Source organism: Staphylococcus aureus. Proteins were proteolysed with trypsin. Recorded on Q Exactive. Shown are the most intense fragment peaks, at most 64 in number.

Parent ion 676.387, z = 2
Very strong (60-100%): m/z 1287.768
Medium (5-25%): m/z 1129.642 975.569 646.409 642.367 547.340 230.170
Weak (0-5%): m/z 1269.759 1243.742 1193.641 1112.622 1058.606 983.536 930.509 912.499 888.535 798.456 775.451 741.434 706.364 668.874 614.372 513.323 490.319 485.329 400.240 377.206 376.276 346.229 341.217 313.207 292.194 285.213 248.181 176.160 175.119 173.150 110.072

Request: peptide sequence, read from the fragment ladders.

The precursor appears at m/z 676.387 with charge 2+; its neutral mass is 1350.759 Da.

y ladder as read from the C-terminus, with water plus a proton (19.018) as the base:
y1 376.276: +357.258 = K(+229.16)
y2 490.319: +114.043 = N
y3 547.340: +57.021 = G
y4 646.409: +99.069 = V
y5 775.451: +129.042 = E
y6 888.535: +113.084 = L/I
y7 975.569: +87.034 = S
From the final y ion to the full peptide (MH+): 376.20 = M(+15.99) with the terminal +229.16

The b series is read from the N-terminus and starts from a proton (1.007):
b1 377.206: +376.199 = M(+15.99) with the terminal +229.16
b 706.364: +329.158 = unidentified residues

Answer: the peptide is [+229.1629]-M[+15.9949]SIEVGNK[+229.1629], with calculated mass 1350.758 Da. These steps cannot tell L from I.

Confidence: near certain
Assignments:
  230.170 intact tag
  547.340 y_3
  642.367 b_4-CH4SO
  975.569 y_7
  646.409 y_4
  775.451 y_5
  376.276 y_1
  741.434 b_5-CH4SO
  888.535 y_6
  400.240 b_2-CH4SO
  513.323 b_3-CH4SO
  490.319 y_2
  912.499 b_7-CH4SO
  706.364 b_4
  798.456 b_6-CH4SO
  377.206 b_1